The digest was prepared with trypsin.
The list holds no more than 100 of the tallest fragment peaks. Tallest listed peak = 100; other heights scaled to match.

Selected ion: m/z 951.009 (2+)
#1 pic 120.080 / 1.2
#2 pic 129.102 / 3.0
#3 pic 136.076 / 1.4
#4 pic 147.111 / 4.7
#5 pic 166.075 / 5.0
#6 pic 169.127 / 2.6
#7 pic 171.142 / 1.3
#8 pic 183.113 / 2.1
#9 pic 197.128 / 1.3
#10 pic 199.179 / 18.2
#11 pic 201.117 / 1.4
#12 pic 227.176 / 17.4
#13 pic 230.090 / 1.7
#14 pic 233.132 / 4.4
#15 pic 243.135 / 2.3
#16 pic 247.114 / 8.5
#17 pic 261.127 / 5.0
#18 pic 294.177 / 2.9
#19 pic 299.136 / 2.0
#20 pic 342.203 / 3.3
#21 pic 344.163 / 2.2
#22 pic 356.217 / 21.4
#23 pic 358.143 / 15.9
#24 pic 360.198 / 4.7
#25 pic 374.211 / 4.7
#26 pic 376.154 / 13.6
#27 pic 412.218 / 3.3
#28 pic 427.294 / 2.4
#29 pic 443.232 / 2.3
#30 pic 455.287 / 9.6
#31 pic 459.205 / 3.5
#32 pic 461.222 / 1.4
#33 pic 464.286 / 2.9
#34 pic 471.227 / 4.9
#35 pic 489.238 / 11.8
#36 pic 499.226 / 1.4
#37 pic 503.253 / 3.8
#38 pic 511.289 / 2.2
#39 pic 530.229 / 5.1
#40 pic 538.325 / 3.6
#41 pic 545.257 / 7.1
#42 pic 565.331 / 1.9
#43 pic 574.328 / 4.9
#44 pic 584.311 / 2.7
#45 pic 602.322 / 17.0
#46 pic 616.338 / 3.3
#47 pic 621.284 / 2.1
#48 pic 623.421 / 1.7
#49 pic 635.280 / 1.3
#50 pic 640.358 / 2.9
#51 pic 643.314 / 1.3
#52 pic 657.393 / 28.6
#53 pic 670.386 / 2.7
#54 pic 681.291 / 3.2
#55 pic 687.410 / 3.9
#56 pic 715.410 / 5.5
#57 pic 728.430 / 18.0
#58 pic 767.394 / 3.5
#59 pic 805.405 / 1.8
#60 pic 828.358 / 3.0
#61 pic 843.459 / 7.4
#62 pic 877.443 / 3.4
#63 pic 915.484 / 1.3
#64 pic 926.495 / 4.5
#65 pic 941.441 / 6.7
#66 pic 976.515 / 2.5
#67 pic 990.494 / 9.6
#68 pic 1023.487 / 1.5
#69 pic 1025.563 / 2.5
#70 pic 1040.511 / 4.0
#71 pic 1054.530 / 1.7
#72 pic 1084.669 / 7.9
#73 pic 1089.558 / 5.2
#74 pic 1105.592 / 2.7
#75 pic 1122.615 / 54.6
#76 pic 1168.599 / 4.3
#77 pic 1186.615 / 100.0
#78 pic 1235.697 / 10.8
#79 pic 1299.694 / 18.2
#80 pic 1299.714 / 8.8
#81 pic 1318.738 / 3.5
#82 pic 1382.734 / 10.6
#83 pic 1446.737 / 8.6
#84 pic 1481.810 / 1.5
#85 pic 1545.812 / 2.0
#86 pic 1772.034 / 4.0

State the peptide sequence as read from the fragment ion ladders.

Taking the precursor at m/z 951.009 with its charge of 2+, we get a neutral mass of 1900.003 Da.

y ions in order from the C-terminus, measured from water plus a proton (19.018):
y1 147.111: +128.093 = K
y? 657.393: +510.282 = a gap of unknown composition
y? 728.430: +71.037 = A
y? 843.459: +115.029 = D
y? 990.494: +147.035 = M(+15.99)
y? 1089.558: +99.064 = V
y? 1186.615: +97.057 = P
y? 1299.694: +113.079 = L/I
y? 1446.737: +147.043 = M(+15.99)
y? 1545.812: +99.075 = V
Step from the final y ion to the whole peptide (MH+): 355.20 = a gap of unknown composition

b series, read from the N-terminus, starting from a proton (1.007):
b2 227.176: +226.169 = maybe L/I + L/I
b3 356.217: +129.041 = E
b4 455.287: +99.070 = V
b5 602.322: +147.035 = M(+15.99)
b6 715.410: +113.088 = L/I

Sequence with mass gaps: (226.169 Da)EVM(+15.99)LPVM(+15.99)DA(510.282 Da)K. Any L could be I.

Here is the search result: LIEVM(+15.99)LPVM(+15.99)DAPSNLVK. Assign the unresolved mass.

226.169: LI, 226.168 by calculation
510.282: PSNLV, 510.280 by calculation
Peptide mass: 1900.005 Da (calculated).

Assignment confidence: 99%
Assignments: 129.102: y1-H2O+; 147.111: y1+; 197.128: internal PV; 199.179: a2+; 227.176: b2+; 233.132: internal M(+15.99)L-CO; 243.135: internal IE; 247.114: internal VM(+15.99); 261.127: internal M(+15.99)L; 299.136: internal PSN; 342.203: internal IEV; 344.163: internal PVM(+15.99); 356.217: b3+; 358.143: internal EVM(+15.99)-H2O; 360.198: internal VM(+15.99)L; 376.154: internal EVM(+15.99); 412.218: internal PSNL; 427.294: a4+; 455.287: b4+; 489.238: internal IEVM(+15.99); 511.289: internal PSNLV; 530.229: internal PVM(+15.99)DA; 538.325: b5-CH4SO+; 574.328: a5+; 584.311: b5-H2O+; 602.322: b5+; 657.393: y6+; 687.410: a6+; 715.410: b6+; 728.430: y7+; 843.459: y8+; 926.495: y9-CH4SO+; 990.494: y9+; 1025.563: y10-CH4SO+; 1089.558: y10+; 1122.615: y11-CH4SO+; 1168.599: y11-H2O+; 1186.615: y11+; 1235.697: y12-CH4SO+; 1299.694: y12+; 1382.734: y13-CH4SO+; 1446.737: y13+; 1481.810: y14-CH4SO+; 1545.812: y14+